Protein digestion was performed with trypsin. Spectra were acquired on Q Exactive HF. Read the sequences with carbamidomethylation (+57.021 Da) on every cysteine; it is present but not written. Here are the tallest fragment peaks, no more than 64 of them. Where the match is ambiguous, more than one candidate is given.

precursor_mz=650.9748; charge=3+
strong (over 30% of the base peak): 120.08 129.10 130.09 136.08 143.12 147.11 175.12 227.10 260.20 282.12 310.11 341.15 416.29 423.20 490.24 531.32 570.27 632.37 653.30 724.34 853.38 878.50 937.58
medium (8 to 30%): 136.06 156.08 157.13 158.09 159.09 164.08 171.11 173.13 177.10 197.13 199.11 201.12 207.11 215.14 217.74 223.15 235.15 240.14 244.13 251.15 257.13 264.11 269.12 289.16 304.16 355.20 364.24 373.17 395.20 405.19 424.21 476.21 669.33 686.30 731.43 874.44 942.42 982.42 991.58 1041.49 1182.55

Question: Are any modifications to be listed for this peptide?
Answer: No modification to report.

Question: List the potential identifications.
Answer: GLPEKEDSLEEAYWER
Posterior probability: 0.99
Alternative assignments: nothing close

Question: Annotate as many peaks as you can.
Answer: y1 (175.12); y2 (304.16); y3 (490.24); y4 (653.30); y5 (724.34); y6 (853.38); y7 (982.42); y9 (1182.55); b2 (171.11); y1-NH3 (158.09); a2 (143.12); internal KED (373.17); internal PEKEDS (686.30); Imm-Y (136.08); Imm-W (159.09)

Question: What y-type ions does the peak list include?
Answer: y1, y2, y3, y4, y5, y6, y7 and y9.

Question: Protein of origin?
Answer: Guanosine-inosine kinase (gsk, B4F1P9, Proteus mirabilis), residues 421 to 436.